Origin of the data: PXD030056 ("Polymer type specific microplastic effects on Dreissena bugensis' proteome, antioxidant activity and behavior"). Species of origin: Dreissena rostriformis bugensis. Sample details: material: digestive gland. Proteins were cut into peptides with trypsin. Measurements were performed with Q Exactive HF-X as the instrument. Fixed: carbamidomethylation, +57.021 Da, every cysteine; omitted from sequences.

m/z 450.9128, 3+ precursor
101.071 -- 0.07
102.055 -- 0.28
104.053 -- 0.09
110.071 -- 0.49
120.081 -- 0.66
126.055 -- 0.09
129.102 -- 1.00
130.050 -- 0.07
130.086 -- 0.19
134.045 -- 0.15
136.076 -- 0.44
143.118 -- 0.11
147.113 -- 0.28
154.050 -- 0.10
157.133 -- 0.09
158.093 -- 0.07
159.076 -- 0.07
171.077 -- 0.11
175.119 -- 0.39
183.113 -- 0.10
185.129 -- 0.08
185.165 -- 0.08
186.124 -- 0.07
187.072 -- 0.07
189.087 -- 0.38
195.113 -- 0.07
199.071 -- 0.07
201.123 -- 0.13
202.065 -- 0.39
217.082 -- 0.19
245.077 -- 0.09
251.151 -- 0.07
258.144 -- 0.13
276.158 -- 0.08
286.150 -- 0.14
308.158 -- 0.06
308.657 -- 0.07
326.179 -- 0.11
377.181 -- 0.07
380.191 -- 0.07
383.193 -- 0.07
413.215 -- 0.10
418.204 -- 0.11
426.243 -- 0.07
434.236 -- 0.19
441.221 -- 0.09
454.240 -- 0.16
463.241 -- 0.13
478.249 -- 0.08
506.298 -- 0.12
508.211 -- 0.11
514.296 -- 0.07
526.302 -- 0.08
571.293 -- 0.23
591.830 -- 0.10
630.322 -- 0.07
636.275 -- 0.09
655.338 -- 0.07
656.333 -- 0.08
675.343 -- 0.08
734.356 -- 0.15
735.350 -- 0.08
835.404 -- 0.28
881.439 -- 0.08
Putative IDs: {"KIVEPEELHEK": 0.90}
Molecular formula: C60H99N15O20 | Calculated mass: 1349.7191 Da | Precursor mass error: -1.9 ppm | Matched intensity: 29% | Bond coverage: 6 of 10 | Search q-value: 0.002 | Neutral mass: 1349.717 Da | Stretches of unproven order: K1-E4, P5-E6
Peaks accounted for: 102.06 = immonium E, 110.07 = immonium H, 129.10 = y1-H2O, 130.09 = y1-NH3, 147.11 = y1, 258.14 = y2-H2O, 276.16 = y2, 413.22 = y3, 441.22 = y7++, 526.30 = y4, 655.34 = y5, 881.44 = y7